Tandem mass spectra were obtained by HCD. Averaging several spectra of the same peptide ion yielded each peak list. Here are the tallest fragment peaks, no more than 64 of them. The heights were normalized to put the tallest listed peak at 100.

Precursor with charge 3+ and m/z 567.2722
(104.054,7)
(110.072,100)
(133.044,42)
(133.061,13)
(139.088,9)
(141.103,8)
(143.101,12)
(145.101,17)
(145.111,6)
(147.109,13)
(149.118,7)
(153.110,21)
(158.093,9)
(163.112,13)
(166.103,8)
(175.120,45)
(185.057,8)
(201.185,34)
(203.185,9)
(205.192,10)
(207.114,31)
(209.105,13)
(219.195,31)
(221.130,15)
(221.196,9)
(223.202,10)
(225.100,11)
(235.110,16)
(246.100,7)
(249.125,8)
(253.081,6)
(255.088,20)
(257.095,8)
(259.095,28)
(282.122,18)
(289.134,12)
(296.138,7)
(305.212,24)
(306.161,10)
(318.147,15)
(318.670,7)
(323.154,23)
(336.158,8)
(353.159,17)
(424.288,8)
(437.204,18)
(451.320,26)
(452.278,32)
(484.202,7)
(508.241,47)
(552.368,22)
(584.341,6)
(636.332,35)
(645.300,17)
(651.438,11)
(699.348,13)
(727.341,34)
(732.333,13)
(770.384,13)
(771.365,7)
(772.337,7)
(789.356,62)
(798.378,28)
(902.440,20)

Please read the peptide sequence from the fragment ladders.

At charge 3+, a precursor m/z of 567.2722 gives a neutral mass of 1698.795 Da.

y ions: C-terminus first, starting mass water plus a proton (19.018):
y1 175.120: +156.102 = R
y2 306.161: +131.041 = M
y3 437.204: +131.043 = M
y4 508.241: +71.037 = A
y5 645.300: +137.059 = H
y6 732.333: +87.033 = S
y7 789.356: +57.023 = G
y8 902.440: +113.084 = L/I
Taking the last y ion from MH+ leaves 797.36 = an unread stretch

b-ion ladder, read starting at the N-terminus, from a single proton (1.007):
b ion 727.341: +726.334 = an unread stretch
b ion 798.378: +71.037 = A

These steps get as far as (726.334 Da)ALGSHAMMR, leaving the gaps open. L is written for L/I.

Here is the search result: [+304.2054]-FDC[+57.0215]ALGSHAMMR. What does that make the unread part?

- [+304.2054]-FDC[+57.0215]: calculated 726.331, observed 726.334
Calculated mass 1698.795 Da; observed 1698.795 Da.

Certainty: 99%
Assignments: 175.120 = y1, 306.161 = y2, 437.204 = y3, 508.241 = y4, 645.300 = y5, 323.154 = y5^2, 732.333 = y6, 789.356 = y7, 902.440 = y8, 727.341 = b3, 798.378 = b4, 158.093 = y1-17, 289.134 = y2-17, 424.288 = a1, 699.348 = a3, 770.384 = a4, 209.105 = int(HA), 225.100 = int(SH), 282.122 = int(GSH), 296.138 = int(SHA), 353.159 = int(GSHA), 104.054 = immonium M, 110.072 = immonium H, 133.044 = immonium C(cam), 305.212 = tag ion